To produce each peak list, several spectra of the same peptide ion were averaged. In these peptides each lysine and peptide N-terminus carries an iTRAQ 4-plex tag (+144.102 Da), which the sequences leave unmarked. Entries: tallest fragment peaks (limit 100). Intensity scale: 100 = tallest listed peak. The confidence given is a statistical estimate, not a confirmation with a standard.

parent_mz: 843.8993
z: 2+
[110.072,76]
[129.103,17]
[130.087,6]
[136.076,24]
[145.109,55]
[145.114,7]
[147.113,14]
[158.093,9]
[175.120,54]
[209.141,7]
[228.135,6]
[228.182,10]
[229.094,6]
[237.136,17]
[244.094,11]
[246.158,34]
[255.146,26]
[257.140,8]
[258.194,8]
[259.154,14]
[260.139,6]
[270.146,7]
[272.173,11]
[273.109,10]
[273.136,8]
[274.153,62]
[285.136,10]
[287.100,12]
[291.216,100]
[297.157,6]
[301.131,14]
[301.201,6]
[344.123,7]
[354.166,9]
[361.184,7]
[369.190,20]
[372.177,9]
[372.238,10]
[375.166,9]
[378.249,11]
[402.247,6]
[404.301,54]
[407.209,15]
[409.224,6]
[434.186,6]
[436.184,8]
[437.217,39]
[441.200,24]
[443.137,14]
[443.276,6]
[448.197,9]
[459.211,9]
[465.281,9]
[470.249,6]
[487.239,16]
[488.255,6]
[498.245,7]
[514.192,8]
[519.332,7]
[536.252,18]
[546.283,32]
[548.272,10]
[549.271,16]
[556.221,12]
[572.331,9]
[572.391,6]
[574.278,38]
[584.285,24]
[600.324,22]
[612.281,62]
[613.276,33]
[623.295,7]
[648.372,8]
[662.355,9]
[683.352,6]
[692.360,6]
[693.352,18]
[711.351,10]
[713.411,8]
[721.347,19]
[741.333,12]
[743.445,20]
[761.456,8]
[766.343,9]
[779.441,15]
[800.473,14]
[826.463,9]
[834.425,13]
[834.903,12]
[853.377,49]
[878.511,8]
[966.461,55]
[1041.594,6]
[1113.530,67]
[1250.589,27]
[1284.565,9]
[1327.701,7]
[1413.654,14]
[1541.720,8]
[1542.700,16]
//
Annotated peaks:
m/z 175.12: y1+ +R
m/z 407.21: y3+ +MT
m/z 536.25: y4+ +E
m/z 766.34: y6+ +TE
m/z 853.38: y7+ +S
m/z 966.46: y8+ +I
m/z 1113.53: y9+ +F
m/z 1250.59: y10+ +H
m/z 1413.65: y11+ +Y
m/z 274.15: b1+ +E
m/z 437.22: b2+ +Y
m/z 574.28: b3+ +H
m/z 721.35: b4+ +F
m/z 834.43: b5+ +I
m/z 158.09: y1-NH3+
m/z 375.17: y6-NH3++
m/z 246.16: a1+
m/z 409.22: a2+
m/z 546.28: a3+
m/z 693.35: a4+
m/z 834.90: parent-H2O++
m/z 448.20: int YHF
m/z 110.07: imm. H
m/z 136.08: imm. Y
m/z 145.11: cleaved tag
Sequence: EYHFISTEEMTR
Certainty: 0.99
Intensity explained: 44% | Cleavages seen: 9 of 11 | Order not shown by the fragments: T7-E8, M10-T11

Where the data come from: Organism of origin: Plasmodium falciparum. Note that fragmentation was by HCD.